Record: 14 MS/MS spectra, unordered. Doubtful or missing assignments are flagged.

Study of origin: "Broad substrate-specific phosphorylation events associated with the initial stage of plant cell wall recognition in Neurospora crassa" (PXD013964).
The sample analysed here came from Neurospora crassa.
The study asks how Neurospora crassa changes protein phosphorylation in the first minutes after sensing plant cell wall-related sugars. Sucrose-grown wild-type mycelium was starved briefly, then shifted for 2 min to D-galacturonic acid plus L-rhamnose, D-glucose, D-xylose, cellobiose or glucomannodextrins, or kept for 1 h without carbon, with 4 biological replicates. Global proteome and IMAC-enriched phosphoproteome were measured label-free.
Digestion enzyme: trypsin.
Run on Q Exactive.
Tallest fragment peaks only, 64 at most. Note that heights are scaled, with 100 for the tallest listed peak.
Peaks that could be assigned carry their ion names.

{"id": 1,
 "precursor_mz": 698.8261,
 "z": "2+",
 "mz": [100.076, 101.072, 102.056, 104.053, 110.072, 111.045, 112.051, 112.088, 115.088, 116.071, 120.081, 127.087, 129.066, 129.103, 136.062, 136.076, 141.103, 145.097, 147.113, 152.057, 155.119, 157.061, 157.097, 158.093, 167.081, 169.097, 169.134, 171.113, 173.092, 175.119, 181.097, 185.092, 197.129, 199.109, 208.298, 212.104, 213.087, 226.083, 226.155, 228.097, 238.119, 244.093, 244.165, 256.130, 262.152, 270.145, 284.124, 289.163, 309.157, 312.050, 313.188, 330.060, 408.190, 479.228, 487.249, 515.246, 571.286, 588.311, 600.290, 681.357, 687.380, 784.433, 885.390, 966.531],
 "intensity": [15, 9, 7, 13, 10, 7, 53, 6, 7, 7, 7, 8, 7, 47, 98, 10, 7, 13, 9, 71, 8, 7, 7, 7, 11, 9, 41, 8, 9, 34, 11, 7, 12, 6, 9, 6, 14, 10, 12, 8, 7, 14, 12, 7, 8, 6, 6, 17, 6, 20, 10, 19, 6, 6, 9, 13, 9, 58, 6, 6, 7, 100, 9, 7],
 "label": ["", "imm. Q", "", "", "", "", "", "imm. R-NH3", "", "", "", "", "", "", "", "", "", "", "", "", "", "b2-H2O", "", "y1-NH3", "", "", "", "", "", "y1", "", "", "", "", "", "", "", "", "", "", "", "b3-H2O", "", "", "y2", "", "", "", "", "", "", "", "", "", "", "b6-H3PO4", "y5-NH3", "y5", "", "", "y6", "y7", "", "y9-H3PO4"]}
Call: SSSAS(ph)LPVPTQSR (0.85); something else (0.15)
Measured neutral mass: 1395.638 Da

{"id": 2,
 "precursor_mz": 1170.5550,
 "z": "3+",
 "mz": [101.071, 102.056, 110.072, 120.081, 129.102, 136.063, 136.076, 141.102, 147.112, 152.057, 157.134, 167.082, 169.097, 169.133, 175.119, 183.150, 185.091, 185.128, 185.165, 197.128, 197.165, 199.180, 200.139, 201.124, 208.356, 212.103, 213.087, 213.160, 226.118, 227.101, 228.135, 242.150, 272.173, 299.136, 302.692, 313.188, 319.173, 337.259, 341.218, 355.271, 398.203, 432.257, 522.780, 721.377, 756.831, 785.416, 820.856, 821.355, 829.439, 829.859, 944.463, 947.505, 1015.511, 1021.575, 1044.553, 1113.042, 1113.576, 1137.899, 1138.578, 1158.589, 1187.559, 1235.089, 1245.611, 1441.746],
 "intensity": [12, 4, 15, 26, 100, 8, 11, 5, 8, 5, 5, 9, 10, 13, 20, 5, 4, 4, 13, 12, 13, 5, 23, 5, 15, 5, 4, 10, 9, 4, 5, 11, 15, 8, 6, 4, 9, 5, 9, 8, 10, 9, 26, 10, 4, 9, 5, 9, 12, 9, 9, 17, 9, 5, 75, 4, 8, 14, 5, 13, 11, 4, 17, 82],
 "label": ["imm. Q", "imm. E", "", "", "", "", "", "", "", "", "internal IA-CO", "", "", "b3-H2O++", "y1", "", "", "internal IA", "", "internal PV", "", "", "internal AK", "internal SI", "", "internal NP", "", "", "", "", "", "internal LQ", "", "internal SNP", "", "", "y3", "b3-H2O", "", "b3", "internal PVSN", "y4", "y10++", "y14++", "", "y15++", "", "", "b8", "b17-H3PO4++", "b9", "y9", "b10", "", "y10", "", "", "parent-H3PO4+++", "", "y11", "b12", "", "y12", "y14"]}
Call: KLLQGSSDDAGDGSES(ph)EIAKPVSNPPMSSILGSR (0.50); KLLQGSSDDAGDGS(ph)ESEIAKPVSNPPMSSILGSR (0.40)
Measured neutral mass: 3508.643 Da

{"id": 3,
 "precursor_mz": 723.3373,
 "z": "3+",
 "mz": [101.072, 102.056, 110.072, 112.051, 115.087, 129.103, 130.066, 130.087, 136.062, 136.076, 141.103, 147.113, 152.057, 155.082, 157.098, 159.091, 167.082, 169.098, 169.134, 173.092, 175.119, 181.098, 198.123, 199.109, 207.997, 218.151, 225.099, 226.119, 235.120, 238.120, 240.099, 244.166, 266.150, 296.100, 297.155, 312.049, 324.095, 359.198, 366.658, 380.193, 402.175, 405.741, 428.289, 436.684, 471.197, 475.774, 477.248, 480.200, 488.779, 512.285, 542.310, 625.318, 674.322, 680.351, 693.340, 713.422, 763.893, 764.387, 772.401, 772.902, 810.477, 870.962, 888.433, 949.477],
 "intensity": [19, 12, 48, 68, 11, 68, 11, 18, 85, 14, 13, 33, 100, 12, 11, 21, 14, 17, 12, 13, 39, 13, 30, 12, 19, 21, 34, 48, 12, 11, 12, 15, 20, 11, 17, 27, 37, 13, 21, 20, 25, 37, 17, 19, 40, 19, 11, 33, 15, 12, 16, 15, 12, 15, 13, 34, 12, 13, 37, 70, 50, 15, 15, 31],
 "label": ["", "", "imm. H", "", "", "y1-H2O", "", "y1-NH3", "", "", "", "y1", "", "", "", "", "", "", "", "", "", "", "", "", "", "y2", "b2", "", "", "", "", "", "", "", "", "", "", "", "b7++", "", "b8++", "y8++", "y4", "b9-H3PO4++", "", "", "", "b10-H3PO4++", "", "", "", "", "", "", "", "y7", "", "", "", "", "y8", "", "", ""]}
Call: HSPHASDAS(ph)SVTTPPTSPIAK (0.60); HSPHASDASS(ph)VTTPPTSPIAK (0.20); HSPHASDASSVT(ph)TPPTSPIAK (0.05)
Measured neutral mass: 2166.990 Da

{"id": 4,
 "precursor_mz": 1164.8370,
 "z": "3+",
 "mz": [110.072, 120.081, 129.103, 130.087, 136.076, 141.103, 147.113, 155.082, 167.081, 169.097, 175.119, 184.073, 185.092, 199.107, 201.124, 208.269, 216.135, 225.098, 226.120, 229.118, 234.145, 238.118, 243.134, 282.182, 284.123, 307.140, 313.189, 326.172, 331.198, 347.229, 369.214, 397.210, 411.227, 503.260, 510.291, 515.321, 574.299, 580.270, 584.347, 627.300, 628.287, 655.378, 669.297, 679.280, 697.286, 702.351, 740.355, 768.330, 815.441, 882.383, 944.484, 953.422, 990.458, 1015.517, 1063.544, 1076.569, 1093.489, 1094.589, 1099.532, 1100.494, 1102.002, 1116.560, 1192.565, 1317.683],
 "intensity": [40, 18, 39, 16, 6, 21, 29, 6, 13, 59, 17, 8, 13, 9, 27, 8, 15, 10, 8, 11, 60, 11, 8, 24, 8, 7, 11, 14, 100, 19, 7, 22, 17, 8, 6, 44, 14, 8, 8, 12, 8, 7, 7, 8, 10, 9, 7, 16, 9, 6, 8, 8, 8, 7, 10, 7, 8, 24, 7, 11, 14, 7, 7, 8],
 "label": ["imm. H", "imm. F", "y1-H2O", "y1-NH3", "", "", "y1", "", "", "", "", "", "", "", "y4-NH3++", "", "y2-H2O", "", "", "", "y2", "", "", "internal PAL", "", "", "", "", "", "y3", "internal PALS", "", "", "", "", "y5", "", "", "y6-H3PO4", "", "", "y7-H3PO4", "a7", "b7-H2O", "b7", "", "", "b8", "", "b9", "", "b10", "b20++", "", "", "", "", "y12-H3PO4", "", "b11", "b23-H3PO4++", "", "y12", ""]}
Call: GNDSVSHANAFSLLADAGDHPGS(ph)PPSASAS(ph)PALSK (0.65); GNDSVSHANAFS(ph)LLADAGDHPGSPPSASAS(ph)PALSK (0.20); something else (0.15)
Measured neutral mass: 3491.489 Da

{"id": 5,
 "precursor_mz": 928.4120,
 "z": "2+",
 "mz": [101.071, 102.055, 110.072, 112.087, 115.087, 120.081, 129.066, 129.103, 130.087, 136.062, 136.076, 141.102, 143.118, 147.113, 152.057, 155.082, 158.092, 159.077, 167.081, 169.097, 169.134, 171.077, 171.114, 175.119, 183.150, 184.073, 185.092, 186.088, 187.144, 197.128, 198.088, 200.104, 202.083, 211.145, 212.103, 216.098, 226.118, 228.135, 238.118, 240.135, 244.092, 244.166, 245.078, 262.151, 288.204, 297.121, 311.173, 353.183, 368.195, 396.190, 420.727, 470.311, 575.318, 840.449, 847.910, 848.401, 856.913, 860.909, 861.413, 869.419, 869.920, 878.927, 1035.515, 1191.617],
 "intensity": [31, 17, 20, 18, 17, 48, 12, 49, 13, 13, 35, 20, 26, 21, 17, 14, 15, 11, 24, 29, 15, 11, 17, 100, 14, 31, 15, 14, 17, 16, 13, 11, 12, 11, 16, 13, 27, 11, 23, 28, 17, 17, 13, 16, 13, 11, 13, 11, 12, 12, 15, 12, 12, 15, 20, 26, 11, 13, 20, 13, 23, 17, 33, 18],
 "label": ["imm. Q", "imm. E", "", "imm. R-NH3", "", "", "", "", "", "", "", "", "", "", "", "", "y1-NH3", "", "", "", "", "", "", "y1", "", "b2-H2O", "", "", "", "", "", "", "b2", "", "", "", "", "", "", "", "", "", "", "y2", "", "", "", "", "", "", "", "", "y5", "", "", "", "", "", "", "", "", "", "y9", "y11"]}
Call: SNT(ph)GPQGVSMEIALESR (0.55); S(ph)NTGPQGVSMEIALESR (0.35)
Measured neutral mass: 1854.809 Da

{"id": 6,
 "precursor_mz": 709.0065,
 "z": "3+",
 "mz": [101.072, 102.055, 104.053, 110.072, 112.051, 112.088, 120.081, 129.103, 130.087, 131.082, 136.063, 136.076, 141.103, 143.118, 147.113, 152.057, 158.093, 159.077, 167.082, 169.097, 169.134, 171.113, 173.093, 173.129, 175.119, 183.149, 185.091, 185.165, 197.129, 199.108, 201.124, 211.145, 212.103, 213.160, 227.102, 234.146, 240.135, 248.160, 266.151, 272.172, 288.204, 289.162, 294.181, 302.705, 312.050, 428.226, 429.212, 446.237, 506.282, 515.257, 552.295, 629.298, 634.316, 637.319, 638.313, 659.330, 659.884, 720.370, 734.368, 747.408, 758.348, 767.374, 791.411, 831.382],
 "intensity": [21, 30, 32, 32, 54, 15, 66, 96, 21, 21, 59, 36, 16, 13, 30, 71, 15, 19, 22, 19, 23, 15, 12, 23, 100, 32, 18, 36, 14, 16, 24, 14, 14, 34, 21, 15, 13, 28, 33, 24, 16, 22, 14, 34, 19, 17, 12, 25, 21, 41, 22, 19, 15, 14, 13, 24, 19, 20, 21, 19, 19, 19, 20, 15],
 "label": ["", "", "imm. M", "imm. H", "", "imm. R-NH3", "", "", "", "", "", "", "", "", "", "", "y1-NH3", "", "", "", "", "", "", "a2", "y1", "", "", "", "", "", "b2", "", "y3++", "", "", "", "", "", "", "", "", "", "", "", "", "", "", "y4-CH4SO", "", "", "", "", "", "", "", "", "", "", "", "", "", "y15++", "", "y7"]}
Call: VTT(ph)PISSASSVIAPHSSM(ox)TR (0.80); something else (0.20)
Measured neutral mass: 2123.998 Da

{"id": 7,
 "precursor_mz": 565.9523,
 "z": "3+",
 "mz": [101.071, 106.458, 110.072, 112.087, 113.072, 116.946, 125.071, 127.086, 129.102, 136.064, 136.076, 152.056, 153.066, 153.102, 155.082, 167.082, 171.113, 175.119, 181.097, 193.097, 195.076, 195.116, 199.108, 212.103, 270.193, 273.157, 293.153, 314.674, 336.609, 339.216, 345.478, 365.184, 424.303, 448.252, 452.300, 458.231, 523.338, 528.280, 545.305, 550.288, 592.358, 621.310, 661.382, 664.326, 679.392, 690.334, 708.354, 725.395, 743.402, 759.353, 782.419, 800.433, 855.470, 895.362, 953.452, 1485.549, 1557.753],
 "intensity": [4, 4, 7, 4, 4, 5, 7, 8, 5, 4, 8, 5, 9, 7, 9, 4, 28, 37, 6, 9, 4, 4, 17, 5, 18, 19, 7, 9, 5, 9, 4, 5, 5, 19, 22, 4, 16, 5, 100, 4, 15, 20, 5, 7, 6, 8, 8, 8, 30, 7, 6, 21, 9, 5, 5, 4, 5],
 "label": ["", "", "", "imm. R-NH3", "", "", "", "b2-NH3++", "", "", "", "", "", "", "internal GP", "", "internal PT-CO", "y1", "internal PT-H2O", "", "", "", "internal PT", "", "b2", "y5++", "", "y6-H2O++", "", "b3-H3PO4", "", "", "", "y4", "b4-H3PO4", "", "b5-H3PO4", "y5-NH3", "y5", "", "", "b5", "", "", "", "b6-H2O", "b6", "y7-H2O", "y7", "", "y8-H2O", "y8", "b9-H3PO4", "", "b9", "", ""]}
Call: RLS(ph)LASSTGPTPTTAR (0.99)
Measured neutral mass: 1694.835 Da

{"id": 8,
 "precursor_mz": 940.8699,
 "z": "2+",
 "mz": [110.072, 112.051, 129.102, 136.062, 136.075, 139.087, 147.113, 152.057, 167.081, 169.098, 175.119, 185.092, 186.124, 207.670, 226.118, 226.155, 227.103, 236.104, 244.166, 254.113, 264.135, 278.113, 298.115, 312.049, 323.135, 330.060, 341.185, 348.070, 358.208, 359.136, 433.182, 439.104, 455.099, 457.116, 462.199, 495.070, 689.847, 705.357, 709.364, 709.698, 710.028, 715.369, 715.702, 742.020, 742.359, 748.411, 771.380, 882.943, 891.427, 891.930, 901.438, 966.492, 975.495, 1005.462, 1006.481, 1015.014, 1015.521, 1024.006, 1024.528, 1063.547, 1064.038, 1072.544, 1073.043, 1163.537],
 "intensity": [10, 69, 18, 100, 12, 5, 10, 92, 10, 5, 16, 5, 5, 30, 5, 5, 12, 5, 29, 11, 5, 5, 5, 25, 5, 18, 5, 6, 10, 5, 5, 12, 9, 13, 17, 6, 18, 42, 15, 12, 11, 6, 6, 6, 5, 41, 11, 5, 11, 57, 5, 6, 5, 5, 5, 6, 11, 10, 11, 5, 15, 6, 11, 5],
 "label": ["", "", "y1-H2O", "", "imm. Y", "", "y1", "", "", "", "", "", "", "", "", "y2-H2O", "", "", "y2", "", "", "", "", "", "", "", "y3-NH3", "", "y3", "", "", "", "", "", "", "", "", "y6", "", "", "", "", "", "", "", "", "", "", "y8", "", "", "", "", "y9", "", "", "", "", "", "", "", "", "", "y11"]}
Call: T(ph)SNGYDSANGEPSYNPK (0.40); TS(ph)NGYDSANGEPSYNPK (0.25); TSNGY(ph)DSANGEPSYNPK (0.20); TSNGYDS(ph)ANGEPSYNPK (0.05)
Measured neutral mass: 1879.725 Da

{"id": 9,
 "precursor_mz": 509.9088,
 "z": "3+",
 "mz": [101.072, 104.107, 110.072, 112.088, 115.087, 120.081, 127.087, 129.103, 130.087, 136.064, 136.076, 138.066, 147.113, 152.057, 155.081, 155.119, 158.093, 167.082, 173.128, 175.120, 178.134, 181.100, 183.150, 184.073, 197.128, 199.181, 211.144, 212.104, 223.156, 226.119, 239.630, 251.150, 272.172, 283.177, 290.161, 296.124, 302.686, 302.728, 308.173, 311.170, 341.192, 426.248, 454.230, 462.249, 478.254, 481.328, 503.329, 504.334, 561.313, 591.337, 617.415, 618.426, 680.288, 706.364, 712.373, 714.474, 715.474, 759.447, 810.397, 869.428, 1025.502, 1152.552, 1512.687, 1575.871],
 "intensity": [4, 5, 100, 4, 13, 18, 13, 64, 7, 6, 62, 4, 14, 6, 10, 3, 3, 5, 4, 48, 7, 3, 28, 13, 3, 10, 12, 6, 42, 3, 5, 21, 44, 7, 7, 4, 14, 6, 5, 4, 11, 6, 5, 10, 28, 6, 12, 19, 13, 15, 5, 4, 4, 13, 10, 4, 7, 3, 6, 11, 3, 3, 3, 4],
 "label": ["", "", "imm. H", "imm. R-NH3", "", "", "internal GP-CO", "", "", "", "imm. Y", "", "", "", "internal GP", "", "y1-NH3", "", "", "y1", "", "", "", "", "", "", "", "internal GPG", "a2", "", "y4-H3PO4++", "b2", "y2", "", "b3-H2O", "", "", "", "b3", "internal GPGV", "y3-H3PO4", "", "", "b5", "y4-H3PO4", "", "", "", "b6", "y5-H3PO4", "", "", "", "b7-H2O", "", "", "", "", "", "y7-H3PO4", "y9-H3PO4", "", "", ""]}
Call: HIGPGVYDIHS(ph)PR (0.99)
Measured neutral mass: 1526.705 Da

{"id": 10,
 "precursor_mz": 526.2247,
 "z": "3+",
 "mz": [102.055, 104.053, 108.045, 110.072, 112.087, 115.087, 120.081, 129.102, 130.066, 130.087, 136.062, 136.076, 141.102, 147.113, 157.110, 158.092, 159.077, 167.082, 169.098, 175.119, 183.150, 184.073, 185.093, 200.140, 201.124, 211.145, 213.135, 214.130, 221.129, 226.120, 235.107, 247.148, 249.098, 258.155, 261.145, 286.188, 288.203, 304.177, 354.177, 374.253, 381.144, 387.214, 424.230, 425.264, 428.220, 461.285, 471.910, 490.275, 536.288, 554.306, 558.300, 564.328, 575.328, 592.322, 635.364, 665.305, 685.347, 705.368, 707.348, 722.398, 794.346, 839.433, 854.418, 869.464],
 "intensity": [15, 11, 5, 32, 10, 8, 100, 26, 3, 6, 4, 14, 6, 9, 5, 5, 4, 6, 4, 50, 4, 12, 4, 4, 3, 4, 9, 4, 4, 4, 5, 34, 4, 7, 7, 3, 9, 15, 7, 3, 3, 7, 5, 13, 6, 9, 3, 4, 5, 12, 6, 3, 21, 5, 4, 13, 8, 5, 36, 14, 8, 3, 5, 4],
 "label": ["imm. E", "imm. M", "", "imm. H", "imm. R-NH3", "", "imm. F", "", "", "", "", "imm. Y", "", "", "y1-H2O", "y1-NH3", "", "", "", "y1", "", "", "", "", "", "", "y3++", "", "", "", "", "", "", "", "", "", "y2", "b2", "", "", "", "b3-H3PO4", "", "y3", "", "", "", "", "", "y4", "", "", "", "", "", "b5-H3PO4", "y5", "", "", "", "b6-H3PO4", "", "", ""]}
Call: RFT(ph)YDEMEHIR (0.99)
Measured neutral mass: 1575.652 Da

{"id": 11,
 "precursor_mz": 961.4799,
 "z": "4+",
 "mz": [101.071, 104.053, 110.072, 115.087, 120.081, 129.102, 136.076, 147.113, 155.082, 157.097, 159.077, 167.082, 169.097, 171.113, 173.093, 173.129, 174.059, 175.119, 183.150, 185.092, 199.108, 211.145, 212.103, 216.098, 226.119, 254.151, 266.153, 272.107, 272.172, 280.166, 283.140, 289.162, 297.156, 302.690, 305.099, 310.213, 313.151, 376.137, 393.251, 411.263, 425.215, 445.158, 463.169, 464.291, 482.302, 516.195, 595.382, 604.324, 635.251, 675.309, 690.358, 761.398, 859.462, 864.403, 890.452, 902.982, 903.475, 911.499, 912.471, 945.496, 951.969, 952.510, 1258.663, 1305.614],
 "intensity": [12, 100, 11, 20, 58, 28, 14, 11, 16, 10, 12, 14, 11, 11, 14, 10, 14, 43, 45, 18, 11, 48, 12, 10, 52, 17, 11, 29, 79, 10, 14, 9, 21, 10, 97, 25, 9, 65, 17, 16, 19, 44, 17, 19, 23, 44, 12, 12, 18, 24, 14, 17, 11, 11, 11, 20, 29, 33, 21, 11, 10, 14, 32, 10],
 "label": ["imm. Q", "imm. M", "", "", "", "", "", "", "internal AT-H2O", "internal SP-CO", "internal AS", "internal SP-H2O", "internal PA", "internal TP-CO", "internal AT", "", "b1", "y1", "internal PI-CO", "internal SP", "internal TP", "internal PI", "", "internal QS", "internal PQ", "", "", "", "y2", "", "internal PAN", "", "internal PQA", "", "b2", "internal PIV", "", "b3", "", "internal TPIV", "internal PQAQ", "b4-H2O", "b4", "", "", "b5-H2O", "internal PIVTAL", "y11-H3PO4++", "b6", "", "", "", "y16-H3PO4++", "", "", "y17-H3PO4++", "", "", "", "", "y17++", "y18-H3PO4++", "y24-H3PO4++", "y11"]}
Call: (ac)-MMASATPIVTALPQAQSTVSPTAQLPANS(ph)PIMRSPR (0.50); (ac)-MMASATPIVTALPQAQSTVSPTAQLPANSPIMRS(ph)PR (0.30); something else (0.20)
Measured neutral mass: 3841.890 Da

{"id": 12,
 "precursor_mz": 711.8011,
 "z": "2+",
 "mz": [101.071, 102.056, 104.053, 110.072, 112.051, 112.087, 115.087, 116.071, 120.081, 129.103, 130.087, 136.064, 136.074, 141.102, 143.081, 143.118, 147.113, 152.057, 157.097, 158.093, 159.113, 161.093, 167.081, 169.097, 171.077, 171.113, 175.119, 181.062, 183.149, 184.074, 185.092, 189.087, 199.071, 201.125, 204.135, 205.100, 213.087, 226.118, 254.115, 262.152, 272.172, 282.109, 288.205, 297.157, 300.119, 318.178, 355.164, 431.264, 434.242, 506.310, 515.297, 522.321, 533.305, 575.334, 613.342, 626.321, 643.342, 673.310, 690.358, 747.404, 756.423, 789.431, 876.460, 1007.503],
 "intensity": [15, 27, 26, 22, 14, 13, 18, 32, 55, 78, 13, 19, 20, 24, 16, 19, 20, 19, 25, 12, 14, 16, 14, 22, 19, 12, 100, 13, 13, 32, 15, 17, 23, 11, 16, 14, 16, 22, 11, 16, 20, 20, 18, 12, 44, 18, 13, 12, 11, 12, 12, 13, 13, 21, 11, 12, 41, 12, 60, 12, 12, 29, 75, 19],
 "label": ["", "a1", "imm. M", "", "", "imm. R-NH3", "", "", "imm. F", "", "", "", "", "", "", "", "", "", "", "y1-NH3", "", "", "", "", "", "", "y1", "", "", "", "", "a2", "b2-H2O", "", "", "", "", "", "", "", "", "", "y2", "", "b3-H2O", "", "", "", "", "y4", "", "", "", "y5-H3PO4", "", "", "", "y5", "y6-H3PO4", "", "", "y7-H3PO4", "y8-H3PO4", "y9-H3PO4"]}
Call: ESTMSVDS(ph)FAIR (0.99)
Measured neutral mass: 1421.588 Da

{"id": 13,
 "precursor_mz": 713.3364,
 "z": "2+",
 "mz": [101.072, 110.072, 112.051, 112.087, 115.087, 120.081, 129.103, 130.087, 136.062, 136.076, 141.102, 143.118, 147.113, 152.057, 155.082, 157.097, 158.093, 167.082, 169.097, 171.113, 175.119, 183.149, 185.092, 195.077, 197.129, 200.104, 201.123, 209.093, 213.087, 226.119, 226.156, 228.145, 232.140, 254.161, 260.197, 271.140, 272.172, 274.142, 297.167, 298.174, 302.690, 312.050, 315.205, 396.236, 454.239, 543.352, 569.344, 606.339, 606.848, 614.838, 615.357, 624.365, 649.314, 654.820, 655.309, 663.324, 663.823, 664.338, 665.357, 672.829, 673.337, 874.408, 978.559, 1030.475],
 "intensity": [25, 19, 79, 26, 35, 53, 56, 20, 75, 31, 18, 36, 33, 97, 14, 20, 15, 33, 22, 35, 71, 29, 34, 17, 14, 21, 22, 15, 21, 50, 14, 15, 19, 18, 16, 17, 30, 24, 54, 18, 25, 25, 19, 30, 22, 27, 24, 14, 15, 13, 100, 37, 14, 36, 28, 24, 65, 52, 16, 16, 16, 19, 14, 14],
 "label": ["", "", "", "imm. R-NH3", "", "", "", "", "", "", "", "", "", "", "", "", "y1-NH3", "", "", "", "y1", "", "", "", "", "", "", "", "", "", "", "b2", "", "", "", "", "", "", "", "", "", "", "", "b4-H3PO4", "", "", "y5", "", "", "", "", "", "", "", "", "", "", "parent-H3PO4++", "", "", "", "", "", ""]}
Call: RAVS(ph)PVS(ph)PSPLR (0.85); something else (0.15)
Measured neutral mass: 1424.658 Da

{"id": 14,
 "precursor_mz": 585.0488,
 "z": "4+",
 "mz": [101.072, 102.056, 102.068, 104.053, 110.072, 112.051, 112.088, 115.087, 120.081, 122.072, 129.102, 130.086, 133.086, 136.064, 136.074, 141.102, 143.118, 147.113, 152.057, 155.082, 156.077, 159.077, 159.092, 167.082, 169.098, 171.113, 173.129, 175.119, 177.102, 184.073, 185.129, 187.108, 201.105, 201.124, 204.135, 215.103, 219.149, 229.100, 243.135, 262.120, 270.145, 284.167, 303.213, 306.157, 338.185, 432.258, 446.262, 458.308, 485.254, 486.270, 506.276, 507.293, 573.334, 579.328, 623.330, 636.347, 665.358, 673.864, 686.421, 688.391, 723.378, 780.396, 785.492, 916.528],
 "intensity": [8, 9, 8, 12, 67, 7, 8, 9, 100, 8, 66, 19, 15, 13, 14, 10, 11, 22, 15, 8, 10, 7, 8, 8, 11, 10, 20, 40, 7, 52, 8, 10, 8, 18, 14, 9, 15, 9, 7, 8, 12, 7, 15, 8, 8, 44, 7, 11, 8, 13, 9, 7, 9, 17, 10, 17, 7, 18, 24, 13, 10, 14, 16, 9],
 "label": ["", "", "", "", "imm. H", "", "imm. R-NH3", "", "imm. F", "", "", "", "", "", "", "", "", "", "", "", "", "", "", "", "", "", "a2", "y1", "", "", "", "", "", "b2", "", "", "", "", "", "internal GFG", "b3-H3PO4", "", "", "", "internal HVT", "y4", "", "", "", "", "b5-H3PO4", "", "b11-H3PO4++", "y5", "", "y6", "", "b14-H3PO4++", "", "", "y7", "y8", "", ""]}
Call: SLS(ph)VHVTRPSVGSGIGSGFGSIR (0.60); SLSVHVTRPS(ph)VGSGIGSGFGSIR (0.20); SLSVHVT(ph)RPSVGSGIGSGFGSIR (0.10); S(ph)LSVHVTRPSVGSGIGSGFGSIR (0.05)
Measured neutral mass: 2336.166 Da